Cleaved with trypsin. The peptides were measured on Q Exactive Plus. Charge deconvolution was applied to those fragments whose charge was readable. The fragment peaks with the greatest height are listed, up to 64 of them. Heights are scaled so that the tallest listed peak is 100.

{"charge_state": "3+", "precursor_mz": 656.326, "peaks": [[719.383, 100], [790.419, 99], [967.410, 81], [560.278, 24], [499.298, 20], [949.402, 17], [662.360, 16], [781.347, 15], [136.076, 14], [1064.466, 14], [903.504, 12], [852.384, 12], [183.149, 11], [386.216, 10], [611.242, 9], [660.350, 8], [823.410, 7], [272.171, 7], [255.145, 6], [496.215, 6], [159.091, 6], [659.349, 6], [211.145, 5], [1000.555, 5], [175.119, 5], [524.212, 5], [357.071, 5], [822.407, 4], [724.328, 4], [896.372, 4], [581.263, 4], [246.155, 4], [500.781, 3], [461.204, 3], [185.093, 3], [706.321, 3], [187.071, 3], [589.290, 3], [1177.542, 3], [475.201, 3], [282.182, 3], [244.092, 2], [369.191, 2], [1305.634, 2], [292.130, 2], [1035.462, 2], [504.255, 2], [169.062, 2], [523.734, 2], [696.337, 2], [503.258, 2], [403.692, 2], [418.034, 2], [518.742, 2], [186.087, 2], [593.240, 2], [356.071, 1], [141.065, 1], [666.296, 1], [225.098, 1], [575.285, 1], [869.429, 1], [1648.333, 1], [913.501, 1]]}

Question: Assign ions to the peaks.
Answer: 175.119 is y1, 272.171 is y2, 386.216 is y3, 499.298 is y4, 662.360 is y5, 719.383 is y6, 790.419 is y7, 903.504 is y8, 1000.555 is y9, 500.781 is y9++, 187.071 is b2, 524.212 is b5, 611.242 is b6, 724.328 is b7, 781.347 is b8, 852.384 is b9, 967.410 is b10, 1064.466 is b11, 1177.542 is b12, 255.145 is y2-NH3, 369.191 is y3-NH3, 169.062 is b2-H2O, 706.321 is b7-H2O, 949.402 is b10-H2O, 475.201 is b10-H2O++, 523.734 is b11-H2O++, 496.215 is a5, 183.149 is int. PL-CO, 211.145 is int. PL, 225.098 is int. HS, 244.092 is int. GAD, 282.182 is int. PLA, 292.130 is int. AGY, 136.076 is immonium Y

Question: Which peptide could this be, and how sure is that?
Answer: ADEAHSIGADPLAGYLNPR
How sure: firm, 99%

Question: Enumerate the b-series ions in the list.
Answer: b2, b5, b6, b7, b8, b9, b10, b11 and b12.

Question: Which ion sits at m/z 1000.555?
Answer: The ion y9 accounts for m/z 1000.555: the last 9 residues (PLAGYLNPR), charge 1+.